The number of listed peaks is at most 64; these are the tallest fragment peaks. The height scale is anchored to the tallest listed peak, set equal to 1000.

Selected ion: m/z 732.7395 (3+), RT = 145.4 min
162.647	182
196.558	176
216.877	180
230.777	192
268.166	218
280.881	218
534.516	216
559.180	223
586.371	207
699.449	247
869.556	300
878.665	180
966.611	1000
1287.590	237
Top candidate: LTLQEDLTNMAPGLIIQAVR - 0.60 or other - 0.40
Neutral mass: 2195.197 Da
Peak assignments: {"internal-PGL": 268.166, "y5+": 586.371, "y6+": 699.449, "y8+": 869.556, "y9+": 966.611}

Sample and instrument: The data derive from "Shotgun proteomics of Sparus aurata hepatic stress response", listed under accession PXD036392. Material from Sparus aurata was analysed. Sample conditions: material: liver; trial: net handling; time: 45 days. Protein digestion was performed with trypsin. Spectra were acquired on Q Exactive.